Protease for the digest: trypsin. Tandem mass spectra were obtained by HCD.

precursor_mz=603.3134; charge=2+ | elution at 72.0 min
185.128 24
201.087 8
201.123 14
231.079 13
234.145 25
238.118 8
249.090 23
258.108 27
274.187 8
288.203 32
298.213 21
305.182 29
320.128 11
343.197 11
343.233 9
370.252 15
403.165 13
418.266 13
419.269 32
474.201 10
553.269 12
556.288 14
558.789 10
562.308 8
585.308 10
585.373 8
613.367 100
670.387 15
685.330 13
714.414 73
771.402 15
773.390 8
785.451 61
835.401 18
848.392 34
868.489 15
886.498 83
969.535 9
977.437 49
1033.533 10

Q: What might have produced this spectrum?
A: ATM(+15.99)TATPVELR
Chance of being right: 0.99

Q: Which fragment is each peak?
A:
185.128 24 unknown
201.087 8 unknown
201.123 14 unknown
231.079 13 internal TM(+15.99)-H2O
234.145 25 unknown
238.118 8 unknown
249.090 23 internal TM(+15.99)
258.108 27 unknown
274.187 8 unknown
288.203 32 y2
298.213 21 unknown
305.182 29 unknown
320.128 11 b3
343.197 11 unknown
343.233 9 unknown
370.252 15 unknown
403.165 13 b4-H2O
418.266 13 unknown
419.269 32 unknown
474.201 10 b5-H2O
553.269 12 unknown
556.288 14 unknown
558.789 10 y10-H2O++
562.308 8 unknown
585.308 10 unknown
585.373 8 unknown
613.367 100 y5
670.387 15 unknown
685.330 13 unknown
714.414 73 y6
771.402 15 unknown
773.390 8 unknown
785.451 61 y7
835.401 18 unknown
848.392 34 unknown
868.489 15 y8-H2O
886.498 83 y8
969.535 9 y9-CH4SO
977.437 49 unknown
1033.533 10 y9

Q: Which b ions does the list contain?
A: b3.

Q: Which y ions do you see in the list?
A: y2, y5, y6, y7, y8 and y9.